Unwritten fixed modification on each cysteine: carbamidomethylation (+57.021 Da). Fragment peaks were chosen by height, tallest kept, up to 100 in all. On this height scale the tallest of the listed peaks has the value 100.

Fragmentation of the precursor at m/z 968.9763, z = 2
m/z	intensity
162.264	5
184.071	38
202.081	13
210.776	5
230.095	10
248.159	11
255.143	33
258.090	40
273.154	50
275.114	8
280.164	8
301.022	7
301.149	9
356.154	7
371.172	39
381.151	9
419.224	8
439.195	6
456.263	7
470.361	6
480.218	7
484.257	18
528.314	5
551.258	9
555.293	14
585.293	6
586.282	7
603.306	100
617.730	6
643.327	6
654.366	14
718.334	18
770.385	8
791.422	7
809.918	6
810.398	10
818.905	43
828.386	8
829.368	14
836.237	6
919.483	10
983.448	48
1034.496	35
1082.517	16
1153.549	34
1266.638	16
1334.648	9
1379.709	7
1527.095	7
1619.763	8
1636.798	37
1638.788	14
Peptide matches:
1. GSGVPCLLAVHQDPSGNTK (confident)
Modifications: only the fixed ones
Elemental formula: C81H133N25O28S
Backbone bonds with an ion: 12 of 18
Peaks accounted for: 184.071 -> b3-H2O+; 202.081 -> b3+; 230.095 -> int PC-CO; 248.159 -> y2+; 258.090 -> int PC; 273.154 -> a4+; 301.149 -> b4+; 356.154 -> int PSGN; 371.172 -> int PCL; 381.151 -> int HQD; 419.224 -> y4+; 480.218 -> int VHQD; 484.257 -> int PCLL; 555.293 -> int PCLLA; 585.293 -> y6-H2O+; 586.282 -> y6-NH3+; 603.306 -> y6+; 654.366 -> int PCLLAV; 718.334 -> y7+; 770.385 -> y14++; 810.398 -> y15-NH3++; 818.905 -> y15++; 828.386 -> y8-H2O+; 829.368 -> y8-NH3+; 983.448 -> y9+; 1082.517 -> y10+; 1153.549 -> y11+; 1266.638 -> y12+; 1334.648 -> b13+; 1379.709 -> y13+; 1619.763 -> y15-NH3+; 1636.798 -> y15+

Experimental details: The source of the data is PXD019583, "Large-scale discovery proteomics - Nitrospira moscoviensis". The origin of the sample is Nitrospira moscoviensis. Sample conditions: run type: fraction series; strain: M-1; genome: NZ_CP011801.1; material: cells; medium: NOB mineral salts medium with nitrite; setting: membrane bioreactor, steady state; extract: soluble protein fraction, high pH reversed-phase fractionated; fraction: high pH fraction 5. Enzyme used for proteolysis: trypsin. Recorded on Q Exactive.